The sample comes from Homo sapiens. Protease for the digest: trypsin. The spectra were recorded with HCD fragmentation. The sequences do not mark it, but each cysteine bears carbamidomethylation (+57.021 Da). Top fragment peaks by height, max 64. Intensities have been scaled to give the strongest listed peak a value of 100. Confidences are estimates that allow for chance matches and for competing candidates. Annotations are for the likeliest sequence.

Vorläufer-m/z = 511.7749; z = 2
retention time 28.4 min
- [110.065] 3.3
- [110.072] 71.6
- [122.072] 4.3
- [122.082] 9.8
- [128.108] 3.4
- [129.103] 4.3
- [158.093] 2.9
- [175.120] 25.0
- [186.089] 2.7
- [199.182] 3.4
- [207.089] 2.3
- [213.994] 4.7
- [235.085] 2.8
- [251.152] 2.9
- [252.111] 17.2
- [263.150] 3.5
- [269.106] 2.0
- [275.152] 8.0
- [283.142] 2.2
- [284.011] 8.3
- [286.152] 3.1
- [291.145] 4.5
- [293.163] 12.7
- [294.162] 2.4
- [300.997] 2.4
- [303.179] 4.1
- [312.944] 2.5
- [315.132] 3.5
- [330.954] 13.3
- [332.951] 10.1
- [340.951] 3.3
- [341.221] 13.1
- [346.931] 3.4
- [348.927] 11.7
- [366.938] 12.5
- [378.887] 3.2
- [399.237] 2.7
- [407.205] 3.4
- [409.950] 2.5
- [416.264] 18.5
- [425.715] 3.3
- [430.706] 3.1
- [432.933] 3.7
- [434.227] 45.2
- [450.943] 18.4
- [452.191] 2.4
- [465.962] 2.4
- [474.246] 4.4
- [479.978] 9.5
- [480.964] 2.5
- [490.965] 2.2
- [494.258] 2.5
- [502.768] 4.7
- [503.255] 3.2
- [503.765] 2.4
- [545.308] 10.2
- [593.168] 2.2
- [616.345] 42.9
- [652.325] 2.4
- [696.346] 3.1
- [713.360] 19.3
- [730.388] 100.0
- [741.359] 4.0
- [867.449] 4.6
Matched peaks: y1 = 175.12, y2 = 303.18, y3 = 416.26, y4 = 545.31, y5 = 616.35, y6 = 730.39, y7 = 867.45, y7++ = 434.23, b2 = 293.16, b3 = 407.21, y1-NH3 = 158.09, y2-NH3 = 286.15, y3-NH3 = 399.24, y6-NH3 = 713.36, y7-NH3++ = 425.72, b2-H2O = 275.15, a1 = 128.11, precursor-H2O++ = 502.77, int(NA) = 186.09, int(HN) = 252.11, int(NAE) = 315.13, int(HNAE) = 452.19, imm(H) = 110.07
Suggested sequence: (ac)-IHNAELQR, probability 99%
Modified residues: acetylation on the N-terminus; Precursor error: +4.6 ppm; Intensity explained: 67%; Bond coverage: 7 of 7; Protein match: Aspartate--tRNA ligase, mitochondrial (DARS2, Q6PI48); Organism: Homo sapiens; Measured neutral mass: 1021.535 Da; Order not fixed by the main ion series: none